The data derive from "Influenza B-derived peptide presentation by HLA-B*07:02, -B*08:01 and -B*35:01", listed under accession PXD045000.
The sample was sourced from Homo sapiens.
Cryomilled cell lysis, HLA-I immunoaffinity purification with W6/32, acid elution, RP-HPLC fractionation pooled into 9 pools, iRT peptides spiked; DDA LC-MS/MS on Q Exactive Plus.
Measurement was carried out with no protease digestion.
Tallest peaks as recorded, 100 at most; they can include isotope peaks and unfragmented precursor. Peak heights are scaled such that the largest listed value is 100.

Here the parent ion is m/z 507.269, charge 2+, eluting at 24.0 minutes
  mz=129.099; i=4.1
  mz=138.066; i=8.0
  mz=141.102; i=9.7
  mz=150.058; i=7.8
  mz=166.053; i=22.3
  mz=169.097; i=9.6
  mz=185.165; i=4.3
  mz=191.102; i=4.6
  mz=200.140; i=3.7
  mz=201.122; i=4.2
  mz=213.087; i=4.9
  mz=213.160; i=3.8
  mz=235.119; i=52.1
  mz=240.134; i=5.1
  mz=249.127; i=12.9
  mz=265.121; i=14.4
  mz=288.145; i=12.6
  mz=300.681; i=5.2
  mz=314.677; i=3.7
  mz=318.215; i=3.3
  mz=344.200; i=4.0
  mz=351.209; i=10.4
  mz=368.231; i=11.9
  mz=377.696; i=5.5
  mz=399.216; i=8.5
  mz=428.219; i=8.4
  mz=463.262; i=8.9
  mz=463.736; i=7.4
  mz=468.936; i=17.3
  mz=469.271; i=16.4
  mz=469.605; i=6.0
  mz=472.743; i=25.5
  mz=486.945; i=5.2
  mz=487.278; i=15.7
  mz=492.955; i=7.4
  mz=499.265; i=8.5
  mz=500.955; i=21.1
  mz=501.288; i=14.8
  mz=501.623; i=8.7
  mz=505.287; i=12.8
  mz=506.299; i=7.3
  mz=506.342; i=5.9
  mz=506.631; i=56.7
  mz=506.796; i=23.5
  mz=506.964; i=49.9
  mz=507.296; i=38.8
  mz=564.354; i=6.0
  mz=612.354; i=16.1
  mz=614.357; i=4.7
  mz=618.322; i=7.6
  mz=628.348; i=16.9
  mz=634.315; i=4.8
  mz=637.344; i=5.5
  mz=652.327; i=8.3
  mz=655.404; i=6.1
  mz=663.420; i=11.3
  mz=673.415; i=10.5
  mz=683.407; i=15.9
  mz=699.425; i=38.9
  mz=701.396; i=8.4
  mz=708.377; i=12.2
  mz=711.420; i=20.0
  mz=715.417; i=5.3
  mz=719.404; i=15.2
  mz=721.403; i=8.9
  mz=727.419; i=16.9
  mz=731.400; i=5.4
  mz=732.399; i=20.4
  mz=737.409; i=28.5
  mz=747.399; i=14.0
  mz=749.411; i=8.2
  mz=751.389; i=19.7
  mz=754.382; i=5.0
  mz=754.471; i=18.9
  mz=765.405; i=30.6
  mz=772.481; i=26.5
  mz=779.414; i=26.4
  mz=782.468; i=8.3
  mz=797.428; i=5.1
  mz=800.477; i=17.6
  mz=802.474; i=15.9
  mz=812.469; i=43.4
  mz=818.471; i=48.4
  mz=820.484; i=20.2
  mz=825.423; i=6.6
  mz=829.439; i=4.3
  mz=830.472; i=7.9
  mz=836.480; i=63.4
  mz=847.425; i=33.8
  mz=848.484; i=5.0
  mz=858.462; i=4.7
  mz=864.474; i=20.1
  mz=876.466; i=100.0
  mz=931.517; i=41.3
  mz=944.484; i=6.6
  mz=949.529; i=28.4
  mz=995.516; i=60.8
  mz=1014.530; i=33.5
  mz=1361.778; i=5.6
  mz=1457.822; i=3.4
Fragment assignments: 876.466 y8, 836.480 a8, 235.119 b2, 812.469 y8-64, 765.405 b7, 737.409 a7, 779.414 y7, 864.474 b8, 800.477 b8-64, 628.348 int PAAKM[Oxidation]I, 487.278 b5-18, 747.399 b7-18, 249.127 y2, 505.287 b5, 288.145 b3-18, 708.377 y6, 368.231 int PAAK, 652.327 b6, 150.058 y1, 637.344 y5, 715.417 y7-64, 240.134 int PAA, 634.315 b6-18, 344.200 y3-18
Candidate: HPAAKM[Oxidation]IVM - probable; alternatively HPAAKMIVM[Oxidation] - unlikely
These differ only in where the modification sits.
Modifications: oxidation on M6 | Molecular formula: C44H76N12O11S2 | Monoisotopic mass: 1012.5198 Da | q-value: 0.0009 | Source protein: T-complex protein 1 subunit theta (CCT8, P50990) | Location: 80-88 | Measured neutral mass: 1012.523 Da | Residues whose order the peaks leave open: none